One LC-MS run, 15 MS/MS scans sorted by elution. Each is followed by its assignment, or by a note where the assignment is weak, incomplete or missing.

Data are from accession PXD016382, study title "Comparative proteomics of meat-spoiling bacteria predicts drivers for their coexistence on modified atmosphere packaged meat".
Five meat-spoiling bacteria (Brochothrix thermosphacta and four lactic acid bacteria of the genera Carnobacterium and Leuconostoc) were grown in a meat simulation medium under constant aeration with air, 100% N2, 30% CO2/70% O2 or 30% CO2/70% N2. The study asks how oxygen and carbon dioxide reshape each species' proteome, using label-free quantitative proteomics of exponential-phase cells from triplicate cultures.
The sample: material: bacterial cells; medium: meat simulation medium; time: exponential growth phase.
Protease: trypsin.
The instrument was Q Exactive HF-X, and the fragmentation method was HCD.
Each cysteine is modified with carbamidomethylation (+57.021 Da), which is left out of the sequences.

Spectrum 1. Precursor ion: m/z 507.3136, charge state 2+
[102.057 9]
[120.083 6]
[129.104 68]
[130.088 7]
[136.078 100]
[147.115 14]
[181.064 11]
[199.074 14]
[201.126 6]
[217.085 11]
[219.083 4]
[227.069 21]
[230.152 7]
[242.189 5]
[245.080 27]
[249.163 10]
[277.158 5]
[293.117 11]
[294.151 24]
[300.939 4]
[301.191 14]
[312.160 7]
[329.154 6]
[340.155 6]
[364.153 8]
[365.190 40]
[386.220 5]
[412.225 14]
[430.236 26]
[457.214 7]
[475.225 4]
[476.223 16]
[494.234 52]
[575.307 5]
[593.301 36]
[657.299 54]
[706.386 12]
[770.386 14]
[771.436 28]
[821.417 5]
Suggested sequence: IKPVLEEGK selected as M+1
Assignment confidence: uncertain
Neutral mass: 1012.613 Da (M+1 peak)
Marked peaks:
[102.057 9] = E immonium
[120.083 6] = unknown
[129.104 68] = y(1)-H2O
[130.088 7] = y(1)-NH3
[136.078 100] = unknown
[147.115 14] = y(1)
[181.064 11] = unknown
[199.074 14] = unknown
[201.126 6] = unknown
[217.085 11] = unknown
[219.083 4] = unknown
[227.069 21] = unknown
[230.152 7] = unknown
[242.189 5] = b(2)
[245.080 27] = unknown
[249.163 10] = unknown
[277.158 5] = unknown
[293.117 11] = unknown
[294.151 24] = unknown
[300.939 4] = unknown
[301.191 14] = unknown
[312.160 7] = unknown
[329.154 6] = unknown
[340.155 6] = unknown
[364.153 8] = unknown
[365.190 40] = unknown
[386.220 5] = y(7)²⁺
[412.225 14] = unknown
[430.236 26] = unknown
[457.214 7] = unknown
[475.225 4] = unknown
[476.223 16] = unknown
[494.234 52] = unknown
[575.307 5] = y(5)
[593.301 36] = unknown
[657.299 54] = unknown
[706.386 12] = unknown
[770.386 14] = unknown
[771.436 28] = y(7)
[821.417 5] = unknown

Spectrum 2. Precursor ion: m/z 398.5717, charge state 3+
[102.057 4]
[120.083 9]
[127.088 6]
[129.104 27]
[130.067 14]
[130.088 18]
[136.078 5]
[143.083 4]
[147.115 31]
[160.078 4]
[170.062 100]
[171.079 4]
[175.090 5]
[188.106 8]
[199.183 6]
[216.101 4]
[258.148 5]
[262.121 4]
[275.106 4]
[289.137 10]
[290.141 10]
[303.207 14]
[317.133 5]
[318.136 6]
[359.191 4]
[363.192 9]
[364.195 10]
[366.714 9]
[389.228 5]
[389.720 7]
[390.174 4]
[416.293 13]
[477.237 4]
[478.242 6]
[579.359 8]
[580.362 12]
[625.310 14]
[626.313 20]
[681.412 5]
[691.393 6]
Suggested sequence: IINGQEHLIR selected as M+1
Assignment confidence: uncertain
Neutral mass: 1192.693 Da (M+1 peak)
Marked peaks:
[102.057 4] = unknown
[120.083 9] = unknown
[127.088 6] = unknown
[129.104 27] = unknown
[130.067 14] = unknown
[130.088 18] = unknown
[136.078 5] = unknown
[143.083 4] = unknown
[147.115 31] = unknown
[160.078 4] = unknown
[170.062 100] = unknown
[171.079 4] = unknown
[175.090 5] = unknown
[188.106 8] = unknown
[199.183 6] = a(2)
[216.101 4] = unknown
[258.148 5] = unknown
[262.121 4] = unknown
[275.106 4] = unknown
[289.137 10] = unknown
[290.141 10] = unknown
[303.207 14] = unknown
[317.133 5] = unknown
[318.136 6] = unknown
[359.191 4] = unknown
[363.192 9] = unknown
[364.195 10] = unknown
[366.714 9] = unknown
[389.228 5] = y(6)-H2O²⁺
[389.720 7] = y(6)-NH3²⁺
[390.174 4] = unknown
[416.293 13] = unknown
[477.237 4] = unknown
[478.242 6] = unknown
[579.359 8] = unknown
[580.362 12] = unknown
[625.310 14] = unknown
[626.313 20] = unknown
[681.412 5] = unknown
[691.393 6] = unknown

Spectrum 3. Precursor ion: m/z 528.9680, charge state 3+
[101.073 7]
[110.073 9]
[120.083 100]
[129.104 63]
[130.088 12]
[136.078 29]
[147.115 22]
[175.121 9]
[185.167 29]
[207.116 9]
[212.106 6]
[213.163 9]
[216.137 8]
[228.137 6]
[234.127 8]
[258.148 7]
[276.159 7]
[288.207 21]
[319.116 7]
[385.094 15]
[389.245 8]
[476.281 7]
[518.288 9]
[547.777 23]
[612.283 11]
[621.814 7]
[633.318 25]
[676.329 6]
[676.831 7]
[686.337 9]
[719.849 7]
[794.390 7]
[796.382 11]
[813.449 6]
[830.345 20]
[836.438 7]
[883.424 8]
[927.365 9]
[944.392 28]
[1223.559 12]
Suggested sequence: KILQHQTFANDLR selected as M+1
Assignment confidence: uncertain
Other possibilities: FSTKSEQFKLIEK (outside chance)
The evidence is split between these peptides.
Neutral mass: 1583.882 Da (M+1 peak)
Marked peaks under the best match:
[101.073 7] = unknown
[110.073 9] = H immonium
[120.083 100] = F immonium
[129.104 63] = unknown
[130.088 12] = unknown
[136.078 29] = unknown
[147.115 22] = unknown
[175.121 9] = y(1)
[185.167 29] = unknown
[207.116 9] = unknown
[212.106 6] = unknown
[213.163 9] = unknown
[216.137 8] = unknown
[228.137 6] = unknown
[234.127 8] = unknown
[258.148 7] = unknown
[276.159 7] = unknown
[288.207 21] = y(2)
[319.116 7] = unknown
[385.094 15] = unknown
[389.245 8] = unknown
[476.281 7] = unknown
[518.288 9] = unknown
[547.777 23] = unknown
[612.283 11] = unknown
[621.814 7] = unknown
[633.318 25] = unknown
[676.329 6] = unknown
[676.831 7] = unknown
[686.337 9] = unknown
[719.849 7] = unknown
[794.390 7] = unknown
[796.382 11] = unknown
[813.449 6] = unknown
[830.345 20] = unknown
[836.438 7] = y(7)
[883.424 8] = unknown
[927.365 9] = unknown
[944.392 28] = unknown
[1223.559 12] = unknown

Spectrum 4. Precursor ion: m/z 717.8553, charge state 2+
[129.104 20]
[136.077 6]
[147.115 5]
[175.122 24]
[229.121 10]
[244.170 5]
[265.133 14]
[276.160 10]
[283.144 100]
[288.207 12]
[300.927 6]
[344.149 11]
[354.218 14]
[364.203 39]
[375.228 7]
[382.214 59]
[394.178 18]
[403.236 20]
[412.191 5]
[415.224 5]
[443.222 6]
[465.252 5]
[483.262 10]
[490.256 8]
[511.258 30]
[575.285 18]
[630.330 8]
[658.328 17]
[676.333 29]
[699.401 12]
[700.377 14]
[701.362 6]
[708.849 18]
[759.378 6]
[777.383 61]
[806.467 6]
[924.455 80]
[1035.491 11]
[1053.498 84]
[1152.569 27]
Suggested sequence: D[Dehydrated]GKVEFTTGDVER
Assignment confidence: probable
Bond coverage: 8 of 12
Neutral mass: 1433.696 Da
Marked peaks:
[129.104 20] = unknown
[136.077 6] = unknown
[147.115 5] = unknown
[175.122 24] = y(1)
[229.121 10] = VE internal
[244.170 5] = unknown
[265.133 14] = b(3)-H2O
[276.160 10] = unknown
[283.144 100] = b(3)
[288.207 12] = unknown
[300.927 6] = unknown
[344.149 11] = DVE internal
[354.218 14] = a(4)
[364.203 39] = b(4)-H2O
[375.228 7] = unknown
[382.214 59] = b(4)
[394.178 18] = unknown
[403.236 20] = y(3)
[412.191 5] = unknown
[415.224 5] = unknown
[443.222 6] = unknown
[465.252 5] = unknown
[483.262 10] = a(5)
[490.256 8] = unknown
[511.258 30] = b(5)
[575.285 18] = y(5)
[630.330 8] = a(6)
[658.328 17] = b(6)
[676.333 29] = y(6)
[699.401 12] = unknown
[700.377 14] = unknown
[701.362 6] = unknown
[708.849 18] = prec-H2O²⁺
[759.378 6] = b(7)
[777.383 61] = y(7)
[806.467 6] = unknown
[924.455 80] = y(8)
[1035.491 11] = y(9)-H2O
[1053.498 84] = y(9)
[1152.569 27] = y(10)

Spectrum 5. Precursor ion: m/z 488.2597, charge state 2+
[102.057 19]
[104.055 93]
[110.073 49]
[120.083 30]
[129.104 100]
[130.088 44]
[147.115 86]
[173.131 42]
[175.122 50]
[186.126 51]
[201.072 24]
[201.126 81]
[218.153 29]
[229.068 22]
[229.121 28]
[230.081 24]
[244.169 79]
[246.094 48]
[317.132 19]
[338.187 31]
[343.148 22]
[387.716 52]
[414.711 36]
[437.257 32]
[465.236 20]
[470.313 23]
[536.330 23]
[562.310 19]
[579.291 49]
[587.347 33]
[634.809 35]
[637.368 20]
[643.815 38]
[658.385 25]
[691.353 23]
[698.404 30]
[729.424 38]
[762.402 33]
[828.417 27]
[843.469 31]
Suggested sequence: MNAATELPK selected as M+1
Assignment confidence: secure
Bond coverage: 6 of 8
Neutral mass: 974.505 Da (M+1 peak)
Marked peaks:
[102.057 19] = E immonium
[104.055 93] = M immonium
[110.073 49] = unknown
[120.083 30] = unknown
[129.104 100] = y(1)-H2O
[130.088 44] = y(1)-NH3
[147.115 86] = y(1)
[173.131 42] = unknown
[175.122 50] = unknown
[186.126 51] = unknown
[201.072 24] = unknown
[201.126 81] = unknown
[218.153 29] = unknown
[229.068 22] = b(2)-NH3
[229.121 28] = unknown
[230.081 24] = unknown
[244.169 79] = y(2)
[246.094 48] = b(2)
[317.132 19] = b(3)
[338.187 31] = unknown
[343.148 22] = unknown
[387.716 52] = unknown
[414.711 36] = unknown
[437.257 32] = unknown
[465.236 20] = unknown
[470.313 23] = unknown
[536.330 23] = unknown
[562.310 19] = unknown
[579.291 49] = unknown
[587.347 33] = y(5)
[634.809 35] = unknown
[637.368 20] = unknown
[643.815 38] = unknown
[658.385 25] = y(6)
[691.353 23] = unknown
[698.404 30] = unknown
[729.424 38] = y(7)
[762.402 33] = unknown
[828.417 27] = unknown
[843.469 31] = y(8)

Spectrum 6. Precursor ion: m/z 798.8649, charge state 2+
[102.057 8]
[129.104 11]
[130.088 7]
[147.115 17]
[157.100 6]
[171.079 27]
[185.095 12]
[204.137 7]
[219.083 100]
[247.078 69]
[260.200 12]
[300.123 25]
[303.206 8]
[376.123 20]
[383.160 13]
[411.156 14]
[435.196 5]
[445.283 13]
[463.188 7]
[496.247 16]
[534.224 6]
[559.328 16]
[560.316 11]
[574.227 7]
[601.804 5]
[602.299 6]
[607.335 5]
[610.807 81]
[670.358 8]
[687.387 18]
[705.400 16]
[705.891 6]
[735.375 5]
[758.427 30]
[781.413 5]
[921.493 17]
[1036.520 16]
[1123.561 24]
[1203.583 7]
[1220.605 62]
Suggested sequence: DMEPSDYAQNGQLK selected as M+1
Assignment confidence: secure
Bond coverage: 11 of 13
Neutral mass: 1595.715 Da (M+1 peak)
Marked peaks:
[102.057 8] = E immonium
[129.104 11] = y(1)-H2O
[130.088 7] = y(1)-NH3
[147.115 17] = y(1)
[157.100 6] = PS-CO internal
[171.079 27] = unknown
[185.095 12] = PS internal
[204.137 7] = unknown
[219.083 100] = a(2)
[247.078 69] = b(2)
[260.200 12] = y(2)
[300.123 25] = PSD internal
[303.206 8] = unknown
[376.123 20] = b(3)
[383.160 13] = unknown
[411.156 14] = unknown
[435.196 5] = unknown
[445.283 13] = y(4)
[463.188 7] = PSDY internal
[496.247 16] = unknown
[534.224 6] = PSDYA internal
[559.328 16] = y(5)
[560.316 11] = unknown
[574.227 7] = unknown
[601.804 5] = y(11)-H2O²⁺
[602.299 6] = y(11)-NH3²⁺
[607.335 5] = unknown
[610.807 81] = y(11)²⁺
[670.358 8] = y(6)-NH3
[687.387 18] = y(6)
[705.400 16] = unknown
[705.891 6] = unknown
[735.375 5] = unknown
[758.427 30] = y(7)
[781.413 5] = unknown
[921.493 17] = y(8)
[1036.520 16] = y(9)
[1123.561 24] = y(10)
[1203.583 7] = y(11)-NH3
[1220.605 62] = y(11)

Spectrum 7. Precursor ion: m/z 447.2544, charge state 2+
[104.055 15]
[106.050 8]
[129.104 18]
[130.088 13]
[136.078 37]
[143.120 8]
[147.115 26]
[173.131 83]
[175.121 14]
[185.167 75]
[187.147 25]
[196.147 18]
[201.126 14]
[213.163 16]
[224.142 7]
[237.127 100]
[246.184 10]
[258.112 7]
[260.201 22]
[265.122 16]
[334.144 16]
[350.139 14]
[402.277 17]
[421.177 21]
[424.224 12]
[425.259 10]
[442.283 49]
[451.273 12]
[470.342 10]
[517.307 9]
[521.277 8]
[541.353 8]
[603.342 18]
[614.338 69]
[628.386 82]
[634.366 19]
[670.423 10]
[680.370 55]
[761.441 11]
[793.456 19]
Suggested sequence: TYSVPGIR selected as M+1
Assignment confidence: secure
Bond coverage: 4 of 7
Neutral mass: 892.494 Da (M+1 peak)
Marked peaks:
[104.055 15] = unknown
[106.050 8] = unknown
[129.104 18] = unknown
[130.088 13] = unknown
[136.078 37] = Y immonium
[143.120 8] = unknown
[147.115 26] = unknown
[173.131 83] = unknown
[175.121 14] = y(1)
[185.167 75] = unknown
[187.147 25] = unknown
[196.147 18] = unknown
[201.126 14] = unknown
[213.163 16] = unknown
[224.142 7] = unknown
[237.127 100] = a(2)
[246.184 10] = unknown
[258.112 7] = unknown
[260.201 22] = unknown
[265.122 16] = b(2)
[334.144 16] = b(3)-H2O
[350.139 14] = unknown
[402.277 17] = unknown
[421.177 21] = unknown
[424.224 12] = unknown
[425.259 10] = y(4)-NH3
[442.283 49] = y(4)
[451.273 12] = unknown
[470.342 10] = unknown
[517.307 9] = unknown
[521.277 8] = unknown
[541.353 8] = y(5)
[603.342 18] = unknown
[614.338 69] = unknown
[628.386 82] = y(6)
[634.366 19] = unknown
[670.423 10] = unknown
[680.370 55] = unknown
[761.441 11] = unknown
[793.456 19] = unknown

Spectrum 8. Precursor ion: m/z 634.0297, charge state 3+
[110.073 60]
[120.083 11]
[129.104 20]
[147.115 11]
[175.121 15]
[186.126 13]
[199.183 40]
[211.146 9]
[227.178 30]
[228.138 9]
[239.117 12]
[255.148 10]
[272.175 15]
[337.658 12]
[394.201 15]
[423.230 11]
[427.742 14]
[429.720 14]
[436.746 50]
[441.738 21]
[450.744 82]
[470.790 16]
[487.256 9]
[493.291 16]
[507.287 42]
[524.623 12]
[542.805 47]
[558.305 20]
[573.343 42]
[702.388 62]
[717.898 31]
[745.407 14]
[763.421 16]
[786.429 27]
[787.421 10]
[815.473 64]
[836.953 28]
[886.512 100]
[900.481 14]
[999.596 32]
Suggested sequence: ILTHGGPSHLAIESTLPR selected as M+1
Assignment confidence: secure
Bond coverage: 11 of 17
Neutral mass: 1899.067 Da (M+1 peak)
Marked peaks:
[110.073 60] = H immonium
[120.083 11] = unknown
[129.104 20] = unknown
[147.115 11] = unknown
[175.121 15] = y(1)
[186.126 13] = unknown
[199.183 40] = a(2)
[211.146 9] = LP internal
[227.178 30] = b(2)
[228.138 9] = unknown
[239.117 12] = TH internal
[255.148 10] = y(2)-NH3
[272.175 15] = y(2)
[337.658 12] = unknown
[394.201 15] = unknown
[423.230 11] = unknown
[427.742 14] = unknown
[429.720 14] = unknown
[436.746 50] = unknown
[441.738 21] = b(9)-H2O²⁺
[450.744 82] = b(9)²⁺
[470.790 16] = unknown
[487.256 9] = unknown
[493.291 16] = unknown
[507.287 42] = b(10)²⁺
[524.623 12] = y(15)³⁺
[542.805 47] = b(11)²⁺
[558.305 20] = y(16)³⁺
[573.343 42] = y(5)
[702.388 62] = y(6)
[717.898 31] = y(14)²⁺
[745.407 14] = b(8)-H2O
[763.421 16] = b(8)
[786.429 27] = y(15)²⁺
[787.421 10] = unknown
[815.473 64] = y(7)
[836.953 28] = y(16)²⁺
[886.512 100] = y(8)
[900.481 14] = b(9)
[999.596 32] = y(9)

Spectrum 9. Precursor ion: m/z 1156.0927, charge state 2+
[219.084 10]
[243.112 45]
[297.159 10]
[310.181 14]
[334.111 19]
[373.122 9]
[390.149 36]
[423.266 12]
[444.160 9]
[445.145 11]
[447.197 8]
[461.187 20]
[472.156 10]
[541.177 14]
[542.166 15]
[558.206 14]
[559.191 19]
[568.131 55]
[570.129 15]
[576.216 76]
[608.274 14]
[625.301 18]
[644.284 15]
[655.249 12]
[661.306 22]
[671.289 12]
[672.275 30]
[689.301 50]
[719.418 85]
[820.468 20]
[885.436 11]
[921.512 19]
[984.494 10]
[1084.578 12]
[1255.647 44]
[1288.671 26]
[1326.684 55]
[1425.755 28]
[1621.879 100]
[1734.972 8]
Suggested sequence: NQM[Oxidation]ADLPVVAGNYTTPAQLYK selected as M+1
Assignment confidence: secure
Bond coverage: 14 of 20
Neutral mass: 2310.171 Da (M+1 peak)
Marked peaks:
[219.084 10] = M[Oxidation]A internal
[243.112 45] = b(2)
[297.159 10] = PAQ internal
[310.181 14] = y(2)
[334.111 19] = M[Oxidation]AD internal
[373.122 9] = b(3)-NH3
[390.149 36] = b(3)
[423.266 12] = y(3)
[444.160 9] = b(4)-NH3
[445.145 11] = unknown
[447.197 8] = M[Oxidation]ADL internal
[461.187 20] = b(4)
[472.156 10] = unknown
[541.177 14] = unknown
[542.166 15] = unknown
[558.206 14] = b(5)-H2O
[559.191 19] = b(5)-NH3
[568.131 55] = unknown
[570.129 15] = unknown
[576.216 76] = b(5)
[608.274 14] = unknown
[625.301 18] = b(6)-CH4SO
[644.284 15] = unknown
[655.249 12] = unknown
[661.306 22] = a(6)
[671.289 12] = b(6)-H2O
[672.275 30] = b(6)-NH3
[689.301 50] = b(6)
[719.418 85] = y(6)
[820.468 20] = y(7)
[885.436 11] = unknown
[921.512 19] = y(8)
[984.494 10] = b(9)
[1084.578 12] = y(9)
[1255.647 44] = y(11)
[1288.671 26] = unknown
[1326.684 55] = y(12)
[1425.755 28] = y(13)
[1621.879 100] = y(15)
[1734.972 8] = y(16)

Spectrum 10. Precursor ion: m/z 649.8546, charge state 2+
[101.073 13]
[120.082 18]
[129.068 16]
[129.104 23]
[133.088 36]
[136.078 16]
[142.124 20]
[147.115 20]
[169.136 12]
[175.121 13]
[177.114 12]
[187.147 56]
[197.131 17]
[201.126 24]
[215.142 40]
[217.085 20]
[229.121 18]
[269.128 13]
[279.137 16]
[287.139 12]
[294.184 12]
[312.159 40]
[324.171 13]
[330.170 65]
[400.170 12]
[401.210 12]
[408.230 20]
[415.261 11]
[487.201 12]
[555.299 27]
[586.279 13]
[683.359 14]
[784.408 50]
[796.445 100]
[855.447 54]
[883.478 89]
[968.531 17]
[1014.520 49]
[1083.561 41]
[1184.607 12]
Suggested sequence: LTDLATQFNFK selected as M+1
Assignment confidence: secure
Bond coverage: 10 of 10
Neutral mass: 1297.695 Da (M+1 peak)
Marked peaks:
[101.073 13] = Q immonium
[120.082 18] = F immonium
[129.068 16] = unknown
[129.104 23] = y(1)-H2O
[133.088 36] = unknown
[136.078 16] = unknown
[142.124 20] = unknown
[147.115 20] = y(1)
[169.136 12] = unknown
[175.121 13] = unknown
[177.114 12] = unknown
[187.147 56] = a(2)
[197.131 17] = b(2)-H2O
[201.126 24] = DL-CO internal
[215.142 40] = b(2)
[217.085 20] = TD internal
[229.121 18] = DL internal
[269.128 13] = unknown
[279.137 16] = unknown
[287.139 12] = unknown
[294.184 12] = y(2)
[312.159 40] = b(3)-H2O
[324.171 13] = unknown
[330.170 65] = b(3)
[400.170 12] = unknown
[401.210 12] = TDLA internal
[408.230 20] = y(3)
[415.261 11] = unknown
[487.201 12] = unknown
[555.299 27] = y(4)
[586.279 13] = unknown
[683.359 14] = y(5)
[784.408 50] = y(6)
[796.445 100] = unknown
[855.447 54] = y(7)
[883.478 89] = unknown
[968.531 17] = y(8)
[1014.520 49] = unknown
[1083.561 41] = y(9)
[1184.607 12] = y(10)

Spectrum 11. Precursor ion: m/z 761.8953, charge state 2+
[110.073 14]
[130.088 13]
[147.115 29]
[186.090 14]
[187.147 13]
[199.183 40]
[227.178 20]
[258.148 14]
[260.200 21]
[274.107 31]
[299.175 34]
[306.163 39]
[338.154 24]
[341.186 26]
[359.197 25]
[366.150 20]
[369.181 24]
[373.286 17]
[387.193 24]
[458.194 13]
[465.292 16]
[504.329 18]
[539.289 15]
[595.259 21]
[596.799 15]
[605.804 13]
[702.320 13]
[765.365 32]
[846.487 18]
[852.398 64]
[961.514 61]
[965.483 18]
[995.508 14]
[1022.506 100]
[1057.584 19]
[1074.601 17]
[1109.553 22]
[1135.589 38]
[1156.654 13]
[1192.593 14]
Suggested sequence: ESGLLGLSGISSDMR selected as M+1
Assignment confidence: secure
Bond coverage: 8 of 14
Neutral mass: 1521.776 Da (M+1 peak)
Marked peaks:
[110.073 14] = unknown
[130.088 13] = unknown
[147.115 29] = unknown
[186.090 14] = unknown
[187.147 13] = unknown
[199.183 40] = LL-CO internal
[227.178 20] = LL internal
[258.148 14] = SGL internal
[260.200 21] = unknown
[274.107 31] = b(3)
[299.175 34] = unknown
[306.163 39] = y(2)
[338.154 24] = unknown
[341.186 26] = unknown
[359.197 25] = a(4)
[366.150 20] = unknown
[369.181 24] = b(4)-H2O
[373.286 17] = unknown
[387.193 24] = b(4)
[458.194 13] = unknown
[465.292 16] = unknown
[504.329 18] = unknown
[539.289 15] = b(6)-H2O
[595.259 21] = y(5)
[596.799 15] = unknown
[605.804 13] = unknown
[702.320 13] = unknown
[765.365 32] = y(7)
[846.487 18] = unknown
[852.398 64] = y(8)
[961.514 61] = unknown
[965.483 18] = y(9)
[995.508 14] = unknown
[1022.506 100] = y(10)
[1057.584 19] = unknown
[1074.601 17] = unknown
[1109.553 22] = unknown
[1135.589 38] = y(11)
[1156.654 13] = unknown
[1192.593 14] = unknown

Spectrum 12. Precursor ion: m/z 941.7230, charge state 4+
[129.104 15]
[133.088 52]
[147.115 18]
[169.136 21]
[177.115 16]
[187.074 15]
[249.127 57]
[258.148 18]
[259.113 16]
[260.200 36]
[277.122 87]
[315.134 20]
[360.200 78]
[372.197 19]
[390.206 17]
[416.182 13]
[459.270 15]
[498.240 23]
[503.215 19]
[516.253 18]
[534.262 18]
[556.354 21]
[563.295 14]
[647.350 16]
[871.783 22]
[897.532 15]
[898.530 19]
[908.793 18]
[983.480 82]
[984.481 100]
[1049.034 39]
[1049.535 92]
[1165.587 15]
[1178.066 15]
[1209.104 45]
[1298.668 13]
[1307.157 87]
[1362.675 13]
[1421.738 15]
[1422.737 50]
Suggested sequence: EFISGLSTGEQPVSTESAYISHQLCHQIVMGDIK selected as M+2
Assignment confidence: probable
Bond coverage: 10 of 33
Neutral mass: 3762.863 Da (M+2 peak)
Marked peaks:
[129.104 15] = y(1)-H2O
[133.088 52] = unknown
[147.115 18] = y(1)
[169.136 21] = unknown
[177.115 16] = unknown
[187.074 15] = unknown
[249.127 57] = a(2)
[258.148 18] = ISG internal
[259.113 16] = b(2)-H2O
[260.200 36] = y(2)
[277.122 87] = b(2)
[315.134 20] = GEQ internal
[360.200 78] = unknown
[372.197 19] = b(3)-H2O
[390.206 17] = b(3)
[416.182 13] = TGEQ internal
[459.270 15] = unknown
[498.240 23] = unknown
[503.215 19] = unknown
[516.253 18] = b(5)-H2O
[534.262 18] = b(5)
[556.354 21] = unknown
[563.295 14] = y(5)
[647.350 16] = b(6)
[871.783 22] = y(23)³⁺
[897.532 15] = unknown
[898.530 19] = unknown
[908.793 18] = unknown
[983.480 82] = unknown
[984.481 100] = unknown
[1049.034 39] = unknown
[1049.535 92] = unknown
[1165.587 15] = y(20)²⁺
[1178.066 15] = unknown
[1209.104 45] = y(21)²⁺
[1298.668 13] = y(23)-NH3²⁺
[1307.157 87] = y(23)²⁺
[1362.675 13] = y(24)-NH3²⁺
[1421.738 15] = unknown
[1422.737 50] = unknown

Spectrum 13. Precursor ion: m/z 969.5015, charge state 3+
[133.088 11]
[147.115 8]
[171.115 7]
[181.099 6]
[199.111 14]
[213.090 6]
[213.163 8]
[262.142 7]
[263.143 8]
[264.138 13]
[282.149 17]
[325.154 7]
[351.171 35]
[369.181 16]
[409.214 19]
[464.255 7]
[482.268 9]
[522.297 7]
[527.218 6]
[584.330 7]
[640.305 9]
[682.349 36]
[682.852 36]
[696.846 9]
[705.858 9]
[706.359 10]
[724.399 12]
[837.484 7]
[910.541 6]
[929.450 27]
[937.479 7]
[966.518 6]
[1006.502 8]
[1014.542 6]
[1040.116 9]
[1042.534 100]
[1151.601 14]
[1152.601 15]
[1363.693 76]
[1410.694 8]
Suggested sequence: VYAHLDTEIPTTSLPDGQEITTIFDK selected as M+2
Assignment confidence: secure
Bond coverage: 13 of 25
Neutral mass: 2905.483 Da (M+2 peak)
Marked peaks:
[133.088 11] = unknown
[147.115 8] = y(1)
[171.115 7] = PT-CO internal
[181.099 6] = PT-H2O internal
[199.111 14] = PT internal
[213.090 6] = PD internal
[213.163 8] = unknown
[262.142 7] = y(2)
[263.143 8] = b(2)
[264.138 13] = unknown
[282.149 17] = unknown
[325.154 7] = unknown
[351.171 35] = unknown
[369.181 16] = unknown
[409.214 19] = y(3)
[464.255 7] = unknown
[482.268 9] = unknown
[522.297 7] = y(4)
[527.218 6] = PDGQE internal
[584.330 7] = b(5)
[640.305 9] = PDGQEI internal
[682.349 36] = y(12)²⁺
[682.852 36] = y(12)²⁺+i
[696.846 9] = unknown
[705.858 9] = b(13)-H2O²⁺
[706.359 10] = b(13)-H2O²⁺+i
[724.399 12] = y(6)
[837.484 7] = y(7)
[910.541 6] = unknown
[929.450 27] = b(8)
[937.479 7] = unknown
[966.518 6] = y(8)
[1006.502 8] = unknown
[1014.542 6] = a(9)
[1040.116 9] = unknown
[1042.534 100] = b(9)
[1151.601 14] = y(10)
[1152.601 15] = y(10)+i
[1363.693 76] = y(12)
[1410.694 8] = b(13)-H2O

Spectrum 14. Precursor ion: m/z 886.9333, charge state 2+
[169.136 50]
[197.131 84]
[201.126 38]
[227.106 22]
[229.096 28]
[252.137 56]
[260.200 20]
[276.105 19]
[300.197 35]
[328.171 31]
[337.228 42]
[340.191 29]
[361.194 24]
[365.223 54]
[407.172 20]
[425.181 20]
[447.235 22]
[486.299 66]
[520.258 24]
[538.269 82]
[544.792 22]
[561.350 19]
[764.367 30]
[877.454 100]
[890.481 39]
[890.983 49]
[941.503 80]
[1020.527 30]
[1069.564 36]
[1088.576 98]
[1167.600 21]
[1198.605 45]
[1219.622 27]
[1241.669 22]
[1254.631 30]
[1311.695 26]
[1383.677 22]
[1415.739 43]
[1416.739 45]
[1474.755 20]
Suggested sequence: MSGIESFTDIMLSQGR selected as M+1
Assignment confidence: probable
Bond coverage: 6 of 15
Neutral mass: 1771.852 Da (M+1 peak)
Marked peaks:
[169.136 50] = unknown
[197.131 84] = unknown
[201.126 38] = unknown
[227.106 22] = unknown
[229.096 28] = unknown
[252.137 56] = unknown
[260.200 20] = unknown
[276.105 19] = b(3)
[300.197 35] = unknown
[328.171 31] = unknown
[337.228 42] = unknown
[340.191 29] = unknown
[361.194 24] = unknown
[365.223 54] = unknown
[407.172 20] = unknown
[425.181 20] = unknown
[447.235 22] = y(4)
[486.299 66] = unknown
[520.258 24] = unknown
[538.269 82] = unknown
[544.792 22] = unknown
[561.350 19] = unknown
[764.367 30] = unknown
[877.454 100] = unknown
[890.481 39] = unknown
[890.983 49] = unknown
[941.503 80] = unknown
[1020.527 30] = y(9)
[1069.564 36] = unknown
[1088.576 98] = unknown
[1167.600 21] = y(10)
[1198.605 45] = unknown
[1219.622 27] = unknown
[1241.669 22] = unknown
[1254.631 30] = y(11)
[1311.695 26] = unknown
[1383.677 22] = y(12)
[1415.739 43] = unknown
[1416.739 45] = unknown
[1474.755 20] = unknown

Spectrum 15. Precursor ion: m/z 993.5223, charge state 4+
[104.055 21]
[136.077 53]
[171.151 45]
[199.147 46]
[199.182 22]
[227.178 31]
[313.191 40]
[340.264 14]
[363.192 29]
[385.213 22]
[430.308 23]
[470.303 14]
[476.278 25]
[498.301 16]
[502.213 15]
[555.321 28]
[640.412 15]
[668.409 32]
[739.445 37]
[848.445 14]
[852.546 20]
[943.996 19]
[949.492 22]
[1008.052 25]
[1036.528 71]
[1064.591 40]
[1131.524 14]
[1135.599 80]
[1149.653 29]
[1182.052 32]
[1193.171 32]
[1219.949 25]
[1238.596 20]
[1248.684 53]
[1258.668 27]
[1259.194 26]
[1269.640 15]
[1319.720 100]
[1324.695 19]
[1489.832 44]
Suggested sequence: VVNPETAAQYSYMMSGIIENASEISKGEKPVTDLGIK selected as M+1
Assignment confidence: uncertain
Neutral mass: 3970.060 Da (M+1 peak)
Marked peaks:
[104.055 21] = M immonium
[136.077 53] = Y immonium
[171.151 45] = a(2)
[199.147 46] = b(2)
[199.182 22] = unknown
[227.178 31] = unknown
[313.191 40] = b(3)
[340.264 14] = unknown
[363.192 29] = unknown
[385.213 22] = unknown
[430.308 23] = y(4)
[470.303 14] = unknown
[476.278 25] = unknown
[498.301 16] = unknown
[502.213 15] = unknown
[555.321 28] = unknown
[640.412 15] = unknown
[668.409 32] = unknown
[739.445 37] = unknown
[848.445 14] = unknown
[852.546 20] = unknown
[943.996 19] = unknown
[949.492 22] = unknown
[1008.052 25] = y(19)²⁺
[1036.528 71] = unknown
[1064.591 40] = y(20)²⁺
[1131.524 14] = unknown
[1135.599 80] = unknown
[1149.653 29] = y(22)²⁺
[1182.052 32] = unknown
[1193.171 32] = y(23)²⁺
[1219.949 25] = y(34)³⁺
[1238.596 20] = unknown
[1248.684 53] = unknown
[1258.668 27] = unknown
[1259.194 26] = unknown
[1269.640 15] = unknown
[1319.720 100] = unknown
[1324.695 19] = unknown
[1489.832 44] = unknown